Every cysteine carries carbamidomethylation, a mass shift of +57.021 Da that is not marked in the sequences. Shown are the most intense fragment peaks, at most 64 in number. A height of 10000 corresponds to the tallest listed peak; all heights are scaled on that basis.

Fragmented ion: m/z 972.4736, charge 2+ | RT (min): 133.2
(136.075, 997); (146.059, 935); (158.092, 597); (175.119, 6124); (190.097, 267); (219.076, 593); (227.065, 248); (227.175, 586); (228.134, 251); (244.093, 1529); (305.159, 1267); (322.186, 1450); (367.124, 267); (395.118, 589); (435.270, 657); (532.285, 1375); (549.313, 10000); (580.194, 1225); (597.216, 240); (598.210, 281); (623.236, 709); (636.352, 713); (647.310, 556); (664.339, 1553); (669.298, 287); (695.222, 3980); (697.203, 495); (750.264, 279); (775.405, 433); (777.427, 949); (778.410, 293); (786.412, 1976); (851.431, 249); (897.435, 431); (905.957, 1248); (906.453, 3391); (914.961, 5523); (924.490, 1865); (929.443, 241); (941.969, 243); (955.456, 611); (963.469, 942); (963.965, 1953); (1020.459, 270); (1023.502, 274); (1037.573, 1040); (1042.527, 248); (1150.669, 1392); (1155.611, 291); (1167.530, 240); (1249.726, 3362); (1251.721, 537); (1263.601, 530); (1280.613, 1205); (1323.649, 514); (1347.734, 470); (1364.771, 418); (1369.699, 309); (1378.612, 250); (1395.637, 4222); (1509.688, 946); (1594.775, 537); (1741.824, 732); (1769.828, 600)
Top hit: DQEGQDVLLFIDNIFR with a sodium ion in place of a proton (+21.982 Da) (unlocalised) (fairly confident, 90%)
From protein: ATP synthase F(1) complex subunit beta, mitochondrial (ATP5F1B, P06576)
Residues: 295-310
Measured neutral mass: 1942.933 Da
Interpreted peaks: y1-NH3 at 158.092, y1 at 175.119, b2-NH3 at 227.065, internal LL at 227.175, internal NI at 228.134, b2 at 244.093, y2-NH3 at 305.159, y2 at 322.186, a3 at 367.124, b3 at 395.118, y3 at 435.270, y4-NH3 at 532.285, y4 at 549.313, b5 at 580.194, y5-NH3 at 647.310, y5 at 664.339, b6 at 695.222, y6 at 777.427, y15-H2O 2+ at 905.957, y15-NH3 2+ at 906.453, y15 2+ at 914.961, y7 at 924.490, precursor-H2O 2+ at 963.469, precursor-NH3 2+ at 963.965, b9 at 1020.459, y8 at 1037.573, y9 at 1150.669, b10 at 1167.530, y10 at 1249.726, b11 at 1280.613, y11-NH3 at 1347.734, b12-NH3 at 1378.612, b12 at 1395.637, b13 at 1509.688, b15 at 1769.828

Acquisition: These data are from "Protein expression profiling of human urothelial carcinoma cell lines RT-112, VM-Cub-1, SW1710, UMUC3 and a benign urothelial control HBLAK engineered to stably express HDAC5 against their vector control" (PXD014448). The sample comes from Homo sapiens. The sample: strain: UM-UC-3; material: cultured cells; genotype: empty vector control; health: urothelial carcinoma; medium: DMEM GlutaMAX with 10% fetal calf serum. Enzymatic digestion was performed using trypsin. The spectra come from Q Exactive, and fragmentation was by HCD.